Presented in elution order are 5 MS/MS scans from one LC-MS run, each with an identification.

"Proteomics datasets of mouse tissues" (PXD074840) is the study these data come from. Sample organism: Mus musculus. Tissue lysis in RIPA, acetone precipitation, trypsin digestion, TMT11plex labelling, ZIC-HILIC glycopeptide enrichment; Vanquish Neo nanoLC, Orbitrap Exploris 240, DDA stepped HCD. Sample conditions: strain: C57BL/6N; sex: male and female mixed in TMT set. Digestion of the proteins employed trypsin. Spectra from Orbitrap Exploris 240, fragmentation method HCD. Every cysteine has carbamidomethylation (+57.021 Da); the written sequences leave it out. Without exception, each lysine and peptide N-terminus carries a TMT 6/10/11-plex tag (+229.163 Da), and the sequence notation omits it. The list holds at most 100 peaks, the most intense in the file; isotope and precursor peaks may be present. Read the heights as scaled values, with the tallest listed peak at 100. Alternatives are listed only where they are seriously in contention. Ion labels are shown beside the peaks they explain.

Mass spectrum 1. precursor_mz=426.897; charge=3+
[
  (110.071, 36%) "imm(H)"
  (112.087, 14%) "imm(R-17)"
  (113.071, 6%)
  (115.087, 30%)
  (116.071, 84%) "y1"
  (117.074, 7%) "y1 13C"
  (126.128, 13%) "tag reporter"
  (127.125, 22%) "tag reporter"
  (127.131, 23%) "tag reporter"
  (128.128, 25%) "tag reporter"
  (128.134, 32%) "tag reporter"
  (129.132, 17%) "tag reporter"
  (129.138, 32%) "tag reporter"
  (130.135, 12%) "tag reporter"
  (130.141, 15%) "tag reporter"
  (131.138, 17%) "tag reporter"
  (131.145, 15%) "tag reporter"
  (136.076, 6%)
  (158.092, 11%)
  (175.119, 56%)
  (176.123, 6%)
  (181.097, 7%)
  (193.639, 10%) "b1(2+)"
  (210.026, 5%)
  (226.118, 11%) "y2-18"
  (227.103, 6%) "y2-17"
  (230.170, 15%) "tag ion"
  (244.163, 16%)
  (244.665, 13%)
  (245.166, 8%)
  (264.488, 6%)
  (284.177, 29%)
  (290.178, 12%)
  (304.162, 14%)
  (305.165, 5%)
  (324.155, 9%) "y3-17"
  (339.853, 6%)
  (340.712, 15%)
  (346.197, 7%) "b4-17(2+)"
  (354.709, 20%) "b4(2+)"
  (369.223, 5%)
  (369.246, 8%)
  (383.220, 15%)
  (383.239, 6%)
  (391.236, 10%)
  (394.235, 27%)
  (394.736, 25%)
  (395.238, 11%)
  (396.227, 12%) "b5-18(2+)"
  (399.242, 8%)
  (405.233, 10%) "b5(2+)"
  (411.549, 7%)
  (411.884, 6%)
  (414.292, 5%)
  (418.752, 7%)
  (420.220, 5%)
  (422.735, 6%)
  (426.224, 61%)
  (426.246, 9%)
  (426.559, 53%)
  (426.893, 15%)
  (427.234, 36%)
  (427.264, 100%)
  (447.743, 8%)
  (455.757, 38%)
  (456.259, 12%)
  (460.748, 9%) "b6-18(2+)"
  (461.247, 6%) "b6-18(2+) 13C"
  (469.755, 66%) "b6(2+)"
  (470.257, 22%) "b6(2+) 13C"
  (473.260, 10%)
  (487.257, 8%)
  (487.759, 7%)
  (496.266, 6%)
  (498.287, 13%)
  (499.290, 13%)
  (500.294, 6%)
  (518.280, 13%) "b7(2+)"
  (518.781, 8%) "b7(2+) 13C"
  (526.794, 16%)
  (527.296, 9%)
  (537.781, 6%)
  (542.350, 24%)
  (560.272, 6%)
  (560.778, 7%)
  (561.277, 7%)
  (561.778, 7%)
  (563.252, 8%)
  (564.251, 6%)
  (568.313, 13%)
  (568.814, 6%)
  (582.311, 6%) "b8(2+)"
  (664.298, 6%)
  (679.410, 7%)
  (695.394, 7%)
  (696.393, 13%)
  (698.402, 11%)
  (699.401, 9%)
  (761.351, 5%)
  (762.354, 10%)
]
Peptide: RQGHTEPQP
Assignment confidence: 99%
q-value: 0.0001

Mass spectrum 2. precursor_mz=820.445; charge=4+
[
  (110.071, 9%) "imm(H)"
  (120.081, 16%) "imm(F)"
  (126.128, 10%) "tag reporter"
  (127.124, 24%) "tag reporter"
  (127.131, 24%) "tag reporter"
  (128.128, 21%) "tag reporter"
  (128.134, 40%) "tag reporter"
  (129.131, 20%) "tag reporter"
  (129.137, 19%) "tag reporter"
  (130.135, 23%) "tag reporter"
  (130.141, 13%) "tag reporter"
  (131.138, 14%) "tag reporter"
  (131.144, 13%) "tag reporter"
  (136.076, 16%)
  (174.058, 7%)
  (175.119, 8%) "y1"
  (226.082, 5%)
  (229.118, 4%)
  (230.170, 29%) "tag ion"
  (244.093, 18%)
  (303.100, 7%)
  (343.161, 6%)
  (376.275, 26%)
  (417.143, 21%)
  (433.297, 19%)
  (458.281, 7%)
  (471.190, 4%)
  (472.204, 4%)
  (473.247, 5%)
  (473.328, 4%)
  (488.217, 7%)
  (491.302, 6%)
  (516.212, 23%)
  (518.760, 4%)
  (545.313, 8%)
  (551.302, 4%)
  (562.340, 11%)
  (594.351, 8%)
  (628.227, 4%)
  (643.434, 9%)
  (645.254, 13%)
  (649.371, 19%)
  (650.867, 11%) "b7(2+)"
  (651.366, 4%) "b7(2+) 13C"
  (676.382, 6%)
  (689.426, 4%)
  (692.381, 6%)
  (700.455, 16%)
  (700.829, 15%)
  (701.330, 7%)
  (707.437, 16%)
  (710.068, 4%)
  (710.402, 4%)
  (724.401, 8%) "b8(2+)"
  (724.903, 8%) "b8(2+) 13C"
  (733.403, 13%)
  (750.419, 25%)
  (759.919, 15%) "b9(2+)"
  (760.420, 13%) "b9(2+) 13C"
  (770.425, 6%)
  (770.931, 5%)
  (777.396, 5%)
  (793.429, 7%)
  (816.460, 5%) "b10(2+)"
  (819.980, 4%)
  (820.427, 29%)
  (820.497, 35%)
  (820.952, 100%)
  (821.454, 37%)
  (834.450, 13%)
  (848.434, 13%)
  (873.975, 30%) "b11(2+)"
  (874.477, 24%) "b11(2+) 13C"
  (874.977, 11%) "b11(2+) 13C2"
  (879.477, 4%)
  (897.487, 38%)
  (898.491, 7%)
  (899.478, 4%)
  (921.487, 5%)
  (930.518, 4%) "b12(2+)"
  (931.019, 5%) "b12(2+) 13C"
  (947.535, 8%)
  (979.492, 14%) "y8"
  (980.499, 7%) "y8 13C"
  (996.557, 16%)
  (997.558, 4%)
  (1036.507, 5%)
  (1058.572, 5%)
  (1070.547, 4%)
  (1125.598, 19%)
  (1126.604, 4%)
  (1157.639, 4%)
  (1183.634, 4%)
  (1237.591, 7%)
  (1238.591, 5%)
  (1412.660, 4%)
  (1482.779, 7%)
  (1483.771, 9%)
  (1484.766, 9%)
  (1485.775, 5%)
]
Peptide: QKEVNENFAIDLIAQQPVNEVEHR
Assignment confidence: 90%
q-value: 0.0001

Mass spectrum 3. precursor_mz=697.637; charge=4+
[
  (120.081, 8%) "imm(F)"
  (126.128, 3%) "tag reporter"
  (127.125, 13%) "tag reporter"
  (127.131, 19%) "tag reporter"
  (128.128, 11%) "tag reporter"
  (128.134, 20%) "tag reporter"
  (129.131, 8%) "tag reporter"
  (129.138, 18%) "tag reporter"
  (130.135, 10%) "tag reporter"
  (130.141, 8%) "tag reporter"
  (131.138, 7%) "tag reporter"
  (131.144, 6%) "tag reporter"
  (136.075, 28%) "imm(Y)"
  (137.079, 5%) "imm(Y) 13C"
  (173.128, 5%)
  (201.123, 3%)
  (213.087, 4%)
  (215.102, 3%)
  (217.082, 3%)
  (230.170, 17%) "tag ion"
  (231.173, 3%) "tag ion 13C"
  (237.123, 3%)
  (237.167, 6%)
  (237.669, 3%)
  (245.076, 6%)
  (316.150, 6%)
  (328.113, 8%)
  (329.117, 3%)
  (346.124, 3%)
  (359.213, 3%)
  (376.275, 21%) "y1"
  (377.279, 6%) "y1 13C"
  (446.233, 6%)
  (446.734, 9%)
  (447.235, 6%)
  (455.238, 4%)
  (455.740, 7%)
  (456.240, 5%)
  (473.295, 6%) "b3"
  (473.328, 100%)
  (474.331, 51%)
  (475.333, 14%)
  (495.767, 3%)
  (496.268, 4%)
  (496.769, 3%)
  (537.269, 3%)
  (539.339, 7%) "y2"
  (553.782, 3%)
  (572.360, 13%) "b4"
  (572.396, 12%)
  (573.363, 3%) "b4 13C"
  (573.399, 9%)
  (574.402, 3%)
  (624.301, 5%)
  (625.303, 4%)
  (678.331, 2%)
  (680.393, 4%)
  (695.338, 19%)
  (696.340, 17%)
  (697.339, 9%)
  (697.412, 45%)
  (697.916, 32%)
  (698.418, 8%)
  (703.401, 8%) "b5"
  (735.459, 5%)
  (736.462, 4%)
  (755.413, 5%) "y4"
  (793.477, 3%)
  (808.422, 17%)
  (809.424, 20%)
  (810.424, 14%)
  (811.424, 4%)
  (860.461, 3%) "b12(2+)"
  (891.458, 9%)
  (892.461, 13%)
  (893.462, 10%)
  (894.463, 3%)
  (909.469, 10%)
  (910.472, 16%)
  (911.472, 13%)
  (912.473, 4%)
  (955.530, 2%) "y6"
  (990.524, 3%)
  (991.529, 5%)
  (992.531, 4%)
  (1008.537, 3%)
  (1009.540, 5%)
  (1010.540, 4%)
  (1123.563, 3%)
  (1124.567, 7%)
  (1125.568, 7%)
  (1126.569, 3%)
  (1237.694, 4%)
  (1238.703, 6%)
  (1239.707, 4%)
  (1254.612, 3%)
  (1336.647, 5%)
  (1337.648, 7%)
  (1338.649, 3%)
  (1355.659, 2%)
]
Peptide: ATAVMPDGQFKDISLSEYK
Assignment confidence: 99%
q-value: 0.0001

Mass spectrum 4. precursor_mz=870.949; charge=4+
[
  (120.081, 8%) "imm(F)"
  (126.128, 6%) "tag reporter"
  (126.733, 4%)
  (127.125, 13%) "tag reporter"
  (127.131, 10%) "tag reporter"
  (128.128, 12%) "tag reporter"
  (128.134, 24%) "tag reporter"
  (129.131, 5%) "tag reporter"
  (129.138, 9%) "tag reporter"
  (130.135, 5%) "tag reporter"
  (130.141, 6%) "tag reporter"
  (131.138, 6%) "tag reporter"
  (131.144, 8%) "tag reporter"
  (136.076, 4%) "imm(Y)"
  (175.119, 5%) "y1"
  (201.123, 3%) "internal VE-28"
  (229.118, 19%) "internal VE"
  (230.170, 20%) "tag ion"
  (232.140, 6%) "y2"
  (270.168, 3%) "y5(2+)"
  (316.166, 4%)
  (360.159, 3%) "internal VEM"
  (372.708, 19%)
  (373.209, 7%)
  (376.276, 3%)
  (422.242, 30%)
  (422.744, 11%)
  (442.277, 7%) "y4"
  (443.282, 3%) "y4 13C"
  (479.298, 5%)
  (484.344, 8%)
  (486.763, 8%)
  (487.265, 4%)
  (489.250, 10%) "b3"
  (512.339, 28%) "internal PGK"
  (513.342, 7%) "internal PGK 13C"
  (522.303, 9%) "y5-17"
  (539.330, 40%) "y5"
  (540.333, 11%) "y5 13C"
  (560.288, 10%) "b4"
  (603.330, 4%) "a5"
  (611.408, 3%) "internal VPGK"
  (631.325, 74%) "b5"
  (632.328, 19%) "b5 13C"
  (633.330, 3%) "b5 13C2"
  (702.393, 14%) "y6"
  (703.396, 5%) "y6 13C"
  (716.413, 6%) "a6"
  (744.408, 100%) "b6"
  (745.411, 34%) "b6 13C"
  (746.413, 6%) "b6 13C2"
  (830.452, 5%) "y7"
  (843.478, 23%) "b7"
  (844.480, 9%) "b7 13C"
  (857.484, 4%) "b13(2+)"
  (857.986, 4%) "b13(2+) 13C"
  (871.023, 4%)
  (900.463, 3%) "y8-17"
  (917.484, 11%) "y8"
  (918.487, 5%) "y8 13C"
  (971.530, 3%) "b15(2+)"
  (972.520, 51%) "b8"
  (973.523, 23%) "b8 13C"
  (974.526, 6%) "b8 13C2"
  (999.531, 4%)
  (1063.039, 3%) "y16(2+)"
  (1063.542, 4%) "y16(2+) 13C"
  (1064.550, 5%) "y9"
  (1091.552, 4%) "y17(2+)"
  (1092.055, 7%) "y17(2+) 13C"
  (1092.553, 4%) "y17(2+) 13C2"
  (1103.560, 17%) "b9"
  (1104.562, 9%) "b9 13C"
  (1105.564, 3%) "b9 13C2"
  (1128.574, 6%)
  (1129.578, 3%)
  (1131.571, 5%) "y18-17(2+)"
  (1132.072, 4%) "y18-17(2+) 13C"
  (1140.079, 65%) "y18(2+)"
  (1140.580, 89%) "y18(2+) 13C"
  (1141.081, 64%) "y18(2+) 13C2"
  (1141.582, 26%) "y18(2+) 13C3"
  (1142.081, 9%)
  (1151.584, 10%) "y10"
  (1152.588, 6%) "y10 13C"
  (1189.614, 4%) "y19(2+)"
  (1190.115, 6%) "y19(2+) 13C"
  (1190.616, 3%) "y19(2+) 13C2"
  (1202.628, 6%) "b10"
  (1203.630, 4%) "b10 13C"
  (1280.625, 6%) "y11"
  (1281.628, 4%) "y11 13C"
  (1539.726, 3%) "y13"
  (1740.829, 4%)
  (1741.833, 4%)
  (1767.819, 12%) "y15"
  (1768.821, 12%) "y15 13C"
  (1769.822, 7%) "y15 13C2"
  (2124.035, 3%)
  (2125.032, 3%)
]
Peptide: SGDAAIVEMVPGKPMCVESFSQYPPLGR
Assignment confidence: 99%
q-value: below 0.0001

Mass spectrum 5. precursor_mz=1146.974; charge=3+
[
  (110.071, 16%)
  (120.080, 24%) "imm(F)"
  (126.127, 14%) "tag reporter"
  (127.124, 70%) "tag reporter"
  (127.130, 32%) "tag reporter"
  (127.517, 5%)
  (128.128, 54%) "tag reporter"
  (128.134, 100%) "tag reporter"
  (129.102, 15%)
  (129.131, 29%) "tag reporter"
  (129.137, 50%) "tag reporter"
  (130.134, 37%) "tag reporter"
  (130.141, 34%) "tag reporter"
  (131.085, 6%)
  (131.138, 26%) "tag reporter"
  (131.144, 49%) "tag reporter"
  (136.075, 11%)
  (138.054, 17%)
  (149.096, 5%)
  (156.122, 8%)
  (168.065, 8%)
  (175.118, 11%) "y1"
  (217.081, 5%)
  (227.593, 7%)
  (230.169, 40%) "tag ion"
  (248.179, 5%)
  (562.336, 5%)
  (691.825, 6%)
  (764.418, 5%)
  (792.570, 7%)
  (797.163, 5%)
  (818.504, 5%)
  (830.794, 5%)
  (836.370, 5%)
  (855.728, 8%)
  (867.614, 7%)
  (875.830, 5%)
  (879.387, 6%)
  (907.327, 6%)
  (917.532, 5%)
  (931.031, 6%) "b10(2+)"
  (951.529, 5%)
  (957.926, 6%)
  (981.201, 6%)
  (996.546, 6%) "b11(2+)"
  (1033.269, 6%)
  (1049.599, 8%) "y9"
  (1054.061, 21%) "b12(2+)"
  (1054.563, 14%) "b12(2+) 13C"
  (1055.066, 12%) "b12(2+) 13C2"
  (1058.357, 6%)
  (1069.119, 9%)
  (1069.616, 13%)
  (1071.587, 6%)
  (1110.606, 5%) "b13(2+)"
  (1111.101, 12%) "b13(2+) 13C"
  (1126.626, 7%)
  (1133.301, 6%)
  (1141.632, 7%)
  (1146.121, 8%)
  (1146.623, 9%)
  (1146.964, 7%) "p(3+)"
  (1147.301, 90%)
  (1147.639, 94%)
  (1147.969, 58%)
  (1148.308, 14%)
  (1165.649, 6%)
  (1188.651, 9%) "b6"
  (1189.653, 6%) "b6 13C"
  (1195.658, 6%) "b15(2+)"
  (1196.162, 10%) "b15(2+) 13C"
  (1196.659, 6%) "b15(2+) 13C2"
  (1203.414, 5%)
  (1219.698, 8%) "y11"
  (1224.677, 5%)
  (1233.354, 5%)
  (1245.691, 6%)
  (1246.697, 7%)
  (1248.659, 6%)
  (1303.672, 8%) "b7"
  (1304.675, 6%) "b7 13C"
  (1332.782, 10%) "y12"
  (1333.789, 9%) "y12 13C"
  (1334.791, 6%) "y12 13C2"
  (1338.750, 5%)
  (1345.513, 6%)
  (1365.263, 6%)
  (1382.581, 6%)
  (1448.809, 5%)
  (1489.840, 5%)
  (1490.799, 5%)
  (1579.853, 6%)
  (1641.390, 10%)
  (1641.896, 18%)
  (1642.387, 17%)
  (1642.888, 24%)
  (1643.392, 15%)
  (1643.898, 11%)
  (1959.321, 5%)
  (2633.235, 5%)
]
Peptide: IKEDEDDKTVMDLAVVLFETATLR
Assignment confidence: 90%
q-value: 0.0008